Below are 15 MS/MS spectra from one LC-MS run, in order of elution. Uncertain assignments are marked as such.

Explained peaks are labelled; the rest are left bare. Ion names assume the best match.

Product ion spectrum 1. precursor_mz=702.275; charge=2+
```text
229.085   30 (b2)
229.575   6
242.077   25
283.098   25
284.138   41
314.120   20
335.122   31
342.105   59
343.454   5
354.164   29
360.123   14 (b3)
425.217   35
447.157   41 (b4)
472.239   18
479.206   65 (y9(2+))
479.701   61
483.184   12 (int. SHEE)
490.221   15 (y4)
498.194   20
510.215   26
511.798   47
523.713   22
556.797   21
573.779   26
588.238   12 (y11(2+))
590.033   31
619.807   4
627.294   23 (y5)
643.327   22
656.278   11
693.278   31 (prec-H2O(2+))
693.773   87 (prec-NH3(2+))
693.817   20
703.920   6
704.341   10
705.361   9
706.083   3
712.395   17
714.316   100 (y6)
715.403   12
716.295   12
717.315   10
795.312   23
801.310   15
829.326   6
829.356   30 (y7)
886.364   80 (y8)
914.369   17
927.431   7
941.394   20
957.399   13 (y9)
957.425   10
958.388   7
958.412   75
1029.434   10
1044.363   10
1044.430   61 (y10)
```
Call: [+27.9949]-EAMSAGDSHEEGR - uncertain

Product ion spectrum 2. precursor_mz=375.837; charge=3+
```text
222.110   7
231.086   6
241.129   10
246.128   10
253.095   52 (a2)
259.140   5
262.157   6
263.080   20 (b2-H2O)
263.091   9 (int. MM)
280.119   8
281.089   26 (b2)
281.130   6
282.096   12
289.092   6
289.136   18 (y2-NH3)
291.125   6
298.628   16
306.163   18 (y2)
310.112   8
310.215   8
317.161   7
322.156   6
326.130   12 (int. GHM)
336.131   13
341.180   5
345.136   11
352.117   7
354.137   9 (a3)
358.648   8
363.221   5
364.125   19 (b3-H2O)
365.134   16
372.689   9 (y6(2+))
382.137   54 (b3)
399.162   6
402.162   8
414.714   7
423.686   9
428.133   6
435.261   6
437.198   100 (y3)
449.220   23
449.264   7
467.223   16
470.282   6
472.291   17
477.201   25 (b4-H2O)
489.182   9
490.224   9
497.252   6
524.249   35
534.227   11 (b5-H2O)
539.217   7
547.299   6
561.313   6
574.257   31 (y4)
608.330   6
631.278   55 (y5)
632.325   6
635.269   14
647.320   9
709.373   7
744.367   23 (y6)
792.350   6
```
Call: [+27.9949]-HDTLGHMMR - probable
PTMs: formylation on the N-terminus
Bond coverage: 6 of 8

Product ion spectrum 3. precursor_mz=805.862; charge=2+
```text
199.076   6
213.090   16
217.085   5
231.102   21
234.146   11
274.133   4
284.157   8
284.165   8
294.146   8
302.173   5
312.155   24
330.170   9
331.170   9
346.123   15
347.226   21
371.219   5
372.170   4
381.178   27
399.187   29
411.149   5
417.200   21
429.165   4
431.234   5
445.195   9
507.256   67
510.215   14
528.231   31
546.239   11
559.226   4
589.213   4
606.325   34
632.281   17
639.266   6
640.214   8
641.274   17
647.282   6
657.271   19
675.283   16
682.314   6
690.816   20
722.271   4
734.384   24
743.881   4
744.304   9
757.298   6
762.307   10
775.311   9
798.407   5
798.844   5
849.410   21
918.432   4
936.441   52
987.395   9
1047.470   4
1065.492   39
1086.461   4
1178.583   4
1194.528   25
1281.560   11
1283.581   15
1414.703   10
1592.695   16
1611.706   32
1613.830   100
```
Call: none found

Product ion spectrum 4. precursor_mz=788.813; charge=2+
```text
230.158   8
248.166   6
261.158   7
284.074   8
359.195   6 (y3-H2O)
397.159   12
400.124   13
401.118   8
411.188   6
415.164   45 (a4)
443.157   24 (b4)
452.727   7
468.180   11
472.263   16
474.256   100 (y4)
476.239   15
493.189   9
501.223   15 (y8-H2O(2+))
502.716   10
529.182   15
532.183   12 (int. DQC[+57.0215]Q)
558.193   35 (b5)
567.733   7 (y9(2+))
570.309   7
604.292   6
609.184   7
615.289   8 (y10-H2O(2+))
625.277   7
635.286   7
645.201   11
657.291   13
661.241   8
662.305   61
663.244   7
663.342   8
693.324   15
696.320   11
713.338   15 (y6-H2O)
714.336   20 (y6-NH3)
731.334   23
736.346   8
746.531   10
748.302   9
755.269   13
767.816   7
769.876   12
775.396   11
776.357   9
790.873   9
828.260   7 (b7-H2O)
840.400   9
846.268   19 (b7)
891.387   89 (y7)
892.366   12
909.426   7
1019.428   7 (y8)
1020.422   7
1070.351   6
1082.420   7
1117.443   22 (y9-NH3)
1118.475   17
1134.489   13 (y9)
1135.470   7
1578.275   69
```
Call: C[+39.9949]DAIDQC[+57.0215]QEPETK - outside chance

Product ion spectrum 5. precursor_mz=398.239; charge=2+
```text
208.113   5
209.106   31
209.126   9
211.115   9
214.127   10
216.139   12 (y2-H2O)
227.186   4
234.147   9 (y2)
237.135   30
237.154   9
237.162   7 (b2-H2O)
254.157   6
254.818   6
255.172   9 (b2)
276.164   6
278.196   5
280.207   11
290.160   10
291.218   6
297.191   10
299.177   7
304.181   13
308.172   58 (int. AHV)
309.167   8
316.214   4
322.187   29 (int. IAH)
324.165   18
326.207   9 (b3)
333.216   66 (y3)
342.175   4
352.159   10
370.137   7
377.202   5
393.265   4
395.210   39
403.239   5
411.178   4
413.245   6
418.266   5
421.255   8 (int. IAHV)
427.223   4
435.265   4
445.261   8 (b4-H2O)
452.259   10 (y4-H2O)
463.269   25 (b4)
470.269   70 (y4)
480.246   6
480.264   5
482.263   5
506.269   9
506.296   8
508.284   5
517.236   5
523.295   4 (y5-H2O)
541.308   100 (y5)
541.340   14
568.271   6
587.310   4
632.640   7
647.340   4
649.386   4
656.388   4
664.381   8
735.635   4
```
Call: [+27.9949]-LIAHVSK - favoured

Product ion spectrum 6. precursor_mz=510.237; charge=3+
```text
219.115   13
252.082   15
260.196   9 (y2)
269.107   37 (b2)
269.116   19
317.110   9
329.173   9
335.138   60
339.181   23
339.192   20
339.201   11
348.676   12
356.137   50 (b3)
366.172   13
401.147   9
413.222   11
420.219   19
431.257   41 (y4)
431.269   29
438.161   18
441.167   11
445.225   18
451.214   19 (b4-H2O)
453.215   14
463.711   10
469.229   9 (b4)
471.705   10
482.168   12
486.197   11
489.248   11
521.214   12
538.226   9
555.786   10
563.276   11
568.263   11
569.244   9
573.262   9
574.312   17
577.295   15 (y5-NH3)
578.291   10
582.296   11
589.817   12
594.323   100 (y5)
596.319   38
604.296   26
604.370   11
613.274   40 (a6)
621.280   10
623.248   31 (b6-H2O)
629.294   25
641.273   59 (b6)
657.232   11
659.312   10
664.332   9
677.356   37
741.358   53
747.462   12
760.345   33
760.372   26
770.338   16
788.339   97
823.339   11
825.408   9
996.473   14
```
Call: MHSLN[+0.9840]GYMYGNLK - probable
PTMs: deamidation on N5
Bond coverage: 7 of 12

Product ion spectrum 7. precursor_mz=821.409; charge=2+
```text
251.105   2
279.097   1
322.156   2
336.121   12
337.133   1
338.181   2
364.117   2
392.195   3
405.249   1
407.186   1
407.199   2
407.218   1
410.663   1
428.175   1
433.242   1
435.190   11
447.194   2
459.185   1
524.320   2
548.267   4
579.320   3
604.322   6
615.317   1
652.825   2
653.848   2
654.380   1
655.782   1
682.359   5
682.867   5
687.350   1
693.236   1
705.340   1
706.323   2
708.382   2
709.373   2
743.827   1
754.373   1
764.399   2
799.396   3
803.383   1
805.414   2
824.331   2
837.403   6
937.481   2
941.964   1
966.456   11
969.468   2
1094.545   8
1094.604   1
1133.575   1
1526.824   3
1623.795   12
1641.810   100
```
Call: none found

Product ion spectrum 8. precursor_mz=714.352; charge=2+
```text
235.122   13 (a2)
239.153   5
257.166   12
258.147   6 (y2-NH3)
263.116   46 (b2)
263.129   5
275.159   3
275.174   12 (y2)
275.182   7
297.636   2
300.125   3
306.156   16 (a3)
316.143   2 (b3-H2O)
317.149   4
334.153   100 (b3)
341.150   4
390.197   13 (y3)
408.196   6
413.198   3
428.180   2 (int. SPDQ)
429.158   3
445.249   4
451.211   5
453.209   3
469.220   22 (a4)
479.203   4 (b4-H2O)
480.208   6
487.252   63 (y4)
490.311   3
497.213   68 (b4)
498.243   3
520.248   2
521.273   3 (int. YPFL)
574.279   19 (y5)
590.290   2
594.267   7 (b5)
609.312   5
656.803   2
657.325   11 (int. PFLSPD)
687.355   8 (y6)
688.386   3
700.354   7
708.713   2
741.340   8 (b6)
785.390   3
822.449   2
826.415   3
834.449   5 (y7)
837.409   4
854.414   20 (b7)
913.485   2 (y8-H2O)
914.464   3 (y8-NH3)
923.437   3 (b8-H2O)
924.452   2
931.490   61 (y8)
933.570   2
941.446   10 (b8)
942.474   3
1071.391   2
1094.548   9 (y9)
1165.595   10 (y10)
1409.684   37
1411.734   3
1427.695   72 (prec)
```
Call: [+27.9949]-PHAYPFLSPDQK - favoured

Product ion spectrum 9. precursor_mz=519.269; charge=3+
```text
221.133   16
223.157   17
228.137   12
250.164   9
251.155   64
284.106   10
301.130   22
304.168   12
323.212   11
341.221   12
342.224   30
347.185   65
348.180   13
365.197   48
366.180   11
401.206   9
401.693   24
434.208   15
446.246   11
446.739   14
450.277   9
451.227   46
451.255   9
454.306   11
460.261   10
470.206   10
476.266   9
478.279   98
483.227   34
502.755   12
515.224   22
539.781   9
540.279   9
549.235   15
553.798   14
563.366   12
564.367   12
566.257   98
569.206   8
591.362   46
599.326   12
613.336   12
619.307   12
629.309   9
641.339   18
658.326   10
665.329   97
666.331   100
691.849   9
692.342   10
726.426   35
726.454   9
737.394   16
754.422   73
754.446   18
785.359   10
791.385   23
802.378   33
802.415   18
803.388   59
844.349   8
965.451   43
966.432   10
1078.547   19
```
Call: unidentified

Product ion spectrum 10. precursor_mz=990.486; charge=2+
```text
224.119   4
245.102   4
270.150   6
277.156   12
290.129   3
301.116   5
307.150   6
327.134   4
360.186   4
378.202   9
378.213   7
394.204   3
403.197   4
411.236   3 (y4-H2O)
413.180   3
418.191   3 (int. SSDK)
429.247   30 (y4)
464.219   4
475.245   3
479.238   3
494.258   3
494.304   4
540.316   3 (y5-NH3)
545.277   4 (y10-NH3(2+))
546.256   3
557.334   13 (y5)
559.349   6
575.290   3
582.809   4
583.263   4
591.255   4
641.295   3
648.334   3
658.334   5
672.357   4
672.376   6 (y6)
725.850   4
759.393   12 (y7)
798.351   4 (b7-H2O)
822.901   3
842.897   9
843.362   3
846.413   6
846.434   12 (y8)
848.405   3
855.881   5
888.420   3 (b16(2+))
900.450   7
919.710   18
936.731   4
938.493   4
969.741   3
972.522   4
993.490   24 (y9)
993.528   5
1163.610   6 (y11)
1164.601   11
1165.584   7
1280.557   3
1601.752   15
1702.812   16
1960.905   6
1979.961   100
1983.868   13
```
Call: FLTSGYM[+15.9949]GLFSSDKPQGK as its M+1 isotope - probable
PTMs: oxidation on M7
Bond coverage: 8 of 17

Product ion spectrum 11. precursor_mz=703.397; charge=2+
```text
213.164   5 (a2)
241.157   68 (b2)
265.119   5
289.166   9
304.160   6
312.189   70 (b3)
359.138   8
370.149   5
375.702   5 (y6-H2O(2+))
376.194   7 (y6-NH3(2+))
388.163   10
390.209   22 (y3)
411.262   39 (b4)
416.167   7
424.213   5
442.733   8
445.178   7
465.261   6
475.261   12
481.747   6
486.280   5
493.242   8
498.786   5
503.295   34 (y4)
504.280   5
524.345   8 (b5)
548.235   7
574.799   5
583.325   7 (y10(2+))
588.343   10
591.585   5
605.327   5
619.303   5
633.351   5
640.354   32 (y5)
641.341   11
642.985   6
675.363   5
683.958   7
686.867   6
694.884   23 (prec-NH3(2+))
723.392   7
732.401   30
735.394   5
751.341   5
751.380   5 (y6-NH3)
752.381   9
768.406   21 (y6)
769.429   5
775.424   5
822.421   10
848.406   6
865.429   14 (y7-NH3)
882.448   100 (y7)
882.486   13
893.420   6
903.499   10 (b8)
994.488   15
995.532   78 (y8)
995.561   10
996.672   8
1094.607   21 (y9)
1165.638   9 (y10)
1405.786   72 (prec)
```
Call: [+27.9949]-VLAVLNQHLNTR - probable
PTMs: formylation on the N-terminus
Bond coverage: 8 of 11

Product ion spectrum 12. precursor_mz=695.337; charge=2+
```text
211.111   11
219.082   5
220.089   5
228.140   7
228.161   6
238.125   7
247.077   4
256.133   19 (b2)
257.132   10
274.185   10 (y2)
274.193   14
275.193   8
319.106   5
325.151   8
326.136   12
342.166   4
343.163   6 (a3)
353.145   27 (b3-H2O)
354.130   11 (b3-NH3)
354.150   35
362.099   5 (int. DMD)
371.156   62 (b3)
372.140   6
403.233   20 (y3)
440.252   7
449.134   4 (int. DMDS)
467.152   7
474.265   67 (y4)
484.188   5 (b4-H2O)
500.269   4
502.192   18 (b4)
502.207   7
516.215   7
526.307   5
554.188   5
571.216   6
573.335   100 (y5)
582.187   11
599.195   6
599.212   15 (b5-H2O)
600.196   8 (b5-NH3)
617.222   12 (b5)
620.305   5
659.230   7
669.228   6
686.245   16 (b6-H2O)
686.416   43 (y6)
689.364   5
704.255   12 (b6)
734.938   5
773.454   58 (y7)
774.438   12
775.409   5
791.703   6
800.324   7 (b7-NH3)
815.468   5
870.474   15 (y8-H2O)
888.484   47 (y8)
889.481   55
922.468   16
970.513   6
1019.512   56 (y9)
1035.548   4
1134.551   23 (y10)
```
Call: [+27.9949]-NLDMDSIVAEVR - favoured

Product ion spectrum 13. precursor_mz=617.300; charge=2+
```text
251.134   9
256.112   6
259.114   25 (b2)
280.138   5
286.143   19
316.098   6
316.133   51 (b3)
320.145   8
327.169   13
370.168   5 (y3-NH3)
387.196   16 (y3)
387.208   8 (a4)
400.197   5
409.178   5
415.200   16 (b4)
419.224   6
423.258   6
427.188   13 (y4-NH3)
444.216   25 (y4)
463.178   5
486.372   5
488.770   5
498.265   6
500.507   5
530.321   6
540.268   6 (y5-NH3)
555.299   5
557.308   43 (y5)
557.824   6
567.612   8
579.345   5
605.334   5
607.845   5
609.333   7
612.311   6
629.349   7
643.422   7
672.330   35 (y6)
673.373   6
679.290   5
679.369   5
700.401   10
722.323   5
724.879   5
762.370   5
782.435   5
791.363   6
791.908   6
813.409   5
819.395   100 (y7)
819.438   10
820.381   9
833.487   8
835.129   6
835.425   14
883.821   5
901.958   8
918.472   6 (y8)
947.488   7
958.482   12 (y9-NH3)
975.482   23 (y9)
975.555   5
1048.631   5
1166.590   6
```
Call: [+27.9949]-MVGVFDIGPDR - probable
PTMs: formylation on the N-terminus
Bond coverage: 7 of 10

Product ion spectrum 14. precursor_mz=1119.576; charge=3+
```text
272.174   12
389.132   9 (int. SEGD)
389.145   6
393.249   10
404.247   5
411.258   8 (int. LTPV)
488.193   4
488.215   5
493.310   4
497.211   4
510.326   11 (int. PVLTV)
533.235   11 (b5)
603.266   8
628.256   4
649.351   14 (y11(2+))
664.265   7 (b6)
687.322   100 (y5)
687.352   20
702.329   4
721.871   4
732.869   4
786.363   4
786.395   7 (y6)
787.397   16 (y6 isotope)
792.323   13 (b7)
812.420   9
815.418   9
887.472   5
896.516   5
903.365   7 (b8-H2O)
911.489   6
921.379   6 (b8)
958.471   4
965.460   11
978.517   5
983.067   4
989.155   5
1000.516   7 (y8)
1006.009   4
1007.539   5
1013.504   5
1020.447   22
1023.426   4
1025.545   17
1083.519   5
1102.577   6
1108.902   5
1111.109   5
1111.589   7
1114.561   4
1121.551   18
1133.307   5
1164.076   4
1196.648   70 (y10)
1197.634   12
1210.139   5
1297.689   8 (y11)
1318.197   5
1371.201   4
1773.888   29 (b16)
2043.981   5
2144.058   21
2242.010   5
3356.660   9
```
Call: SGTTWMQEIVP[+15.9949]LVVSEGDLTPVLTVPNWDR as its M+1 isotope - probable
PTMs: oxidation on P11
Bond coverage: 10 of 29

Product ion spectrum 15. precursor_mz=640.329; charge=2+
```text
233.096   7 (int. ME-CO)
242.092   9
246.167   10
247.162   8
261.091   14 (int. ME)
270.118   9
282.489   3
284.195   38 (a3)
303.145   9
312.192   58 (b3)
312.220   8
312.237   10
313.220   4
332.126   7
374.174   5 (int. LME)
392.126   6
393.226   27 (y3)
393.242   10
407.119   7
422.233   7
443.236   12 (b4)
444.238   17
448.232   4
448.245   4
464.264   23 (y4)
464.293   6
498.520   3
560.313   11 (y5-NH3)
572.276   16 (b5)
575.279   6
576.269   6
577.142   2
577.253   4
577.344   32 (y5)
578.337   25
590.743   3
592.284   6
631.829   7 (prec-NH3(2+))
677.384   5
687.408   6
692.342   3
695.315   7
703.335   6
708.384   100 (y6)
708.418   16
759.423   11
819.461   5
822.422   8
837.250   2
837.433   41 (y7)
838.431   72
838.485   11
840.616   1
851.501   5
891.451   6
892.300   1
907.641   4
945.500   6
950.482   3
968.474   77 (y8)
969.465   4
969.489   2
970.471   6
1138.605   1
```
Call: [+27.9949]-LGLMEMIAFAR - probable
PTMs: formylation on the N-terminus
Bond coverage: 6 of 10

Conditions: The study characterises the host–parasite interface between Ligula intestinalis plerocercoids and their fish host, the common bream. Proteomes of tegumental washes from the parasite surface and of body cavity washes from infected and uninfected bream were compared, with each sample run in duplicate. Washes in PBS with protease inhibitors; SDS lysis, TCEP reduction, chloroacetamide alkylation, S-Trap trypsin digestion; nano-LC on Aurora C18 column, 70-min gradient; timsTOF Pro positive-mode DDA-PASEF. Conditions of this sample: extract: PBS wash with protease inhibitors. Digestion of the proteins employed trypsin. Measurements were performed with timsTOF Pro as the instrument.